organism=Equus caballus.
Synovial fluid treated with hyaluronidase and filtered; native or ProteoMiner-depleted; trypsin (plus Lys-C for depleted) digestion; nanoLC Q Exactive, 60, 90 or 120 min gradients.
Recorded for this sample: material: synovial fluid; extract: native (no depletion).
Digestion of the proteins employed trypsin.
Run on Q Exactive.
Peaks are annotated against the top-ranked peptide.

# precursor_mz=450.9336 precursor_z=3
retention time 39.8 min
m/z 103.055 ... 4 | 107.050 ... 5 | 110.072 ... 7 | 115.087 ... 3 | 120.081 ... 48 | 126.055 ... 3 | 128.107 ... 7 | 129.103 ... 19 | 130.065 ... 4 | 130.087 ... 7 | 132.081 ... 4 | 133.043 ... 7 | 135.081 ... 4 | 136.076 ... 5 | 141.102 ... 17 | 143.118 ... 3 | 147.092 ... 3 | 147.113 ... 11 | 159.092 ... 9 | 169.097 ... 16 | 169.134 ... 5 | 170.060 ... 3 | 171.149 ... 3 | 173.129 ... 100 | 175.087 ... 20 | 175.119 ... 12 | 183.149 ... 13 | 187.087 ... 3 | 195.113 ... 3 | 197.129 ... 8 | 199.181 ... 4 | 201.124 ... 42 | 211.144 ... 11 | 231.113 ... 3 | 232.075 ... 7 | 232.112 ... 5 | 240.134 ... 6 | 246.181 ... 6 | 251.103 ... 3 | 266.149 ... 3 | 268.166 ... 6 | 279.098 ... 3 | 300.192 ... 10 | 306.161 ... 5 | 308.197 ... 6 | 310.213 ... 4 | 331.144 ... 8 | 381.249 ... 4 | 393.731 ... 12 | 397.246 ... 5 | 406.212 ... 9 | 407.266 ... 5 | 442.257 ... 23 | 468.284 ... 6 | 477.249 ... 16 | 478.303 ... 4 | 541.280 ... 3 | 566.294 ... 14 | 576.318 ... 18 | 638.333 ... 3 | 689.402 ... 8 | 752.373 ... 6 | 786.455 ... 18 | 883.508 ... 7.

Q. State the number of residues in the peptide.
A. 13 amino acid residues.

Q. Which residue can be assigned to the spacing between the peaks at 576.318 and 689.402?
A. Gap: 113.084 | Match: leucine or isoleucine (L/I) | Residue mass: 113.084

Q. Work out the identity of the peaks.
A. 147.113 y(1) +K; 246.181 y(2) +V; 406.212 y(3) +C[Carbamidomethyl]; 477.249 y(4) +A; 576.318 y(5) +V; 689.402 y(6) +L; 786.455 y(7) +P; 393.731 y(7) 2+; 883.508 y(8) +P; 442.257 y(8) 2+; 201.124 b(2) +SI; 300.192 b(3) +V; 397.246 b(4) +P; 468.284 b(5) +A; 129.103 y(1)-H2O; 130.087 y(1)-NH3; 173.129 a(2); 141.102 internal-PA-CO; 169.097 internal-PA; 169.134 internal-VP-CO; 183.149 internal-PL-CO; 195.113 internal-PP; 197.129 internal-VP; 211.144 internal-PL; 232.075 internal-AC[Carbamidomethyl]; 266.149 internal-PAP; 268.166 internal-VPA; 308.197 internal-PPL; 310.213 internal-IVP; 331.144 internal-VAC[Carbamidomethyl]; 381.249 internal-IVPA; 407.266 internal-PPLV; 478.303 internal-PPLVA; 541.280 internal-PLVAC[Carbamidomethyl]; 638.333 internal-PPLVAC[Carbamidomethyl]; 133.043 immonium C(cam)

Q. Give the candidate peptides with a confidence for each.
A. SIVPAPPLVAC[Carbamidomethyl]VK, probability 99%

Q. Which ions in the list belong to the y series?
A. y1, y2, y3, y4, y5, y6, y7 and y8.